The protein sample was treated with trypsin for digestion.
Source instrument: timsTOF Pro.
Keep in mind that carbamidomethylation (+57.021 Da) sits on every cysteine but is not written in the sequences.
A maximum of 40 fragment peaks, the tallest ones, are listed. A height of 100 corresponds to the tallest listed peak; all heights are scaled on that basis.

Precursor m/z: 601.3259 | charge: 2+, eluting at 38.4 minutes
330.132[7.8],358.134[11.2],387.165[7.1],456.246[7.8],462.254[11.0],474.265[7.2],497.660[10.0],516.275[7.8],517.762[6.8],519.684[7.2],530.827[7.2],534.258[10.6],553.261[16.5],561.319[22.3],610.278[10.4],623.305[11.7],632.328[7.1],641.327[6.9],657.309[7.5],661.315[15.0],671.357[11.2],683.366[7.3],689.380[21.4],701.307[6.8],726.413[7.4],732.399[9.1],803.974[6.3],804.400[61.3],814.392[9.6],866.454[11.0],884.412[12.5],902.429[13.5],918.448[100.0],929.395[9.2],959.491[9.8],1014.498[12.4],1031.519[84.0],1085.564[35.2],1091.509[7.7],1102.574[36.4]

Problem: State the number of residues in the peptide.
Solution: 11 residues long.

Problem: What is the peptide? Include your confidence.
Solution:
1. VAINDQVLSDK: 99%

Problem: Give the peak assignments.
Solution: 462.25 is y4, 561.32 is y5 +V, 689.38 is y6 +Q, 804.40 is y7 +D, 918.45 is y8 +N, 1031.52 is y9 +I, 516.28 is y9++, 1102.57 is y10 +A, 641.33 is b6, 1014.50 is y9-NH3, 1085.56 is y10-NH3, 623.31 is b6-H2O, 358.13 is internal NDQ, 456.25 is internal DQVL